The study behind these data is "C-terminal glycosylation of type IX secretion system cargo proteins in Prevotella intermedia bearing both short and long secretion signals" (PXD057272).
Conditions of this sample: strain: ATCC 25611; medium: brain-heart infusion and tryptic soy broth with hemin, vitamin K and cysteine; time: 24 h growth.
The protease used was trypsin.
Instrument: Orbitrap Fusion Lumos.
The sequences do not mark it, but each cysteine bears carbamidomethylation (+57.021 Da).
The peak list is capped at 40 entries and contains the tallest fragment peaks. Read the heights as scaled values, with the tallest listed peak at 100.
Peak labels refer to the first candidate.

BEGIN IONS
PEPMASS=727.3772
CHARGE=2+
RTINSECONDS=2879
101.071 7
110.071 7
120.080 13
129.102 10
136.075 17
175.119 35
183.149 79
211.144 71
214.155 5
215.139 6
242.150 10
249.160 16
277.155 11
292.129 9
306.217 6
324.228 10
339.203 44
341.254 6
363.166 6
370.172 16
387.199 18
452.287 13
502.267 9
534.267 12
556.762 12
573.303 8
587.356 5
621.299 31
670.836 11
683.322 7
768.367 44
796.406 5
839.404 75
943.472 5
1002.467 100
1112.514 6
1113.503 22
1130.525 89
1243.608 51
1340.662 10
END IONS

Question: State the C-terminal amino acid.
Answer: R, that is, arginine.

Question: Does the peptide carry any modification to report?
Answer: None to report.

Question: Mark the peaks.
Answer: 1002.467 (y(8)), 1130.525 (y(9)), 183.149 (a(2)), 839.404 (y(7)), 211.144 (b(2)), 1243.608 (y(10)), 339.203 (int(PIQ)), 768.367 (y(6)), 175.119 (y(1)), 621.299 (y(5)), 1113.503 (y(9)-NH3), 387.199 (y(3)), 136.075 (imm Y), 370.172 (y(3)-NH3), 120.080 (imm F), 452.287 (b(4)), 534.267 (y(4)), 556.762 (y(9)-H2O^2), 670.836 (y(11)^2), 1340.662 (y(11)), 242.150 (int(IQ)), 324.228 (b(3)), 292.129 (int(QY)), 502.267 (int(PIQY)), 573.303 (int(PIQYA)), 101.071 (imm Q), 1112.514 (y(9)-H2O), 306.217 (b(3)-H2O), 363.166 (int(QYA)), 214.155 (int(IQ-CO))

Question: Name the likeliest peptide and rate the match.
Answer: LPIQYAFSFPDR
Match confidence: confident
Lower-ranked matches: none

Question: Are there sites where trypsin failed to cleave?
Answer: None.

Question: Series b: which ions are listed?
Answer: b2, b3 and b4.

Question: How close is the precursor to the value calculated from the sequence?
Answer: We calculate m/z 727.3774, so the error is -0.2 ppm.

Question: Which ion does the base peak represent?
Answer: m/z 1002.467 is y(8): the last 8 residues (YAFSFPDR), charge 1+.